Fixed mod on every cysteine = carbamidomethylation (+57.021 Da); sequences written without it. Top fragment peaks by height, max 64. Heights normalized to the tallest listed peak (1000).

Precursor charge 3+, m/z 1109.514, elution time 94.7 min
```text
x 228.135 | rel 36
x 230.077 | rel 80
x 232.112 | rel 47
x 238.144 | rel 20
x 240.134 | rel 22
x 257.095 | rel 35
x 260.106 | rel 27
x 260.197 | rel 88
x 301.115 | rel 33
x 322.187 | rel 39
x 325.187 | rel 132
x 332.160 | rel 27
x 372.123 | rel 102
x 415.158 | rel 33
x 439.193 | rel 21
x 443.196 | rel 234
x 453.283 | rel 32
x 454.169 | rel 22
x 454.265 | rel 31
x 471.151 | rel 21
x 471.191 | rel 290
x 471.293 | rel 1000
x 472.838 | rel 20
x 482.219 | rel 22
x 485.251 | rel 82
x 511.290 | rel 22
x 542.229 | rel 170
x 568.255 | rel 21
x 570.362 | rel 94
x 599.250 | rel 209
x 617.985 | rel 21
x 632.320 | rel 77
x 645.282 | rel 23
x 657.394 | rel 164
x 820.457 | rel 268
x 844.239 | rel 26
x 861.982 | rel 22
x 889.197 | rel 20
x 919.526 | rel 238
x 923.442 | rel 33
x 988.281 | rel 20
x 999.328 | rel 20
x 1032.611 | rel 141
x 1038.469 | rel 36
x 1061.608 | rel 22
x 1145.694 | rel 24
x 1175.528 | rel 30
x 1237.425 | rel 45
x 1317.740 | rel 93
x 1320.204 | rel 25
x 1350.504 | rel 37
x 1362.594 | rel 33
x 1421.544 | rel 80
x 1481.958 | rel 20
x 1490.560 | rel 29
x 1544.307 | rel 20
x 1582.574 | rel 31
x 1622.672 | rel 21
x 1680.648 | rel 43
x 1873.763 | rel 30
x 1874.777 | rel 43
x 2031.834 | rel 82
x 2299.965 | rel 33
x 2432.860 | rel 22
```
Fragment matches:
- y2 +LK, 260.197
- y4 +PN, 471.293
- y5 +V, 570.362
- y6 +S, 657.394
- y7 +Y, 820.457
- y8 +V, 919.526
- y9 +I, 1032.611
- y10 +L, 1145.694
- y12 +GD, 1317.740
- b2 +ND, 230.077
- b10, 1237.425
- b11 +L, 1350.504
- b12 +A, 1421.544
- b14 +CV, 1680.648
- y4-H2O, 453.283
- y4-NH3, 454.265
- int. NL, 228.135
- int. CV-CO, 232.112
- int. CV, 260.106
- int. QGD, 301.115
- int. PNL, 325.187
- int. NQGD, 415.158
- int. HCLA, 482.219
Top candidate: NDDSDMVYHCLACVSNQGDLIVYSVPNLK
Estimated probability: 99%
Could also be: none close
PTMs: only the fixed ones; Molecular formula: C141H220N38O49S3; Measured neutral mass: 3325.520 Da; Order not fixed by the main ion series: N1-D2, D3-C10, C13-V14, S15-Q17, G18-D19, P26-N27, L28-K29

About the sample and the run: The protease used was trypsin. These spectra were measured on Q Exactive.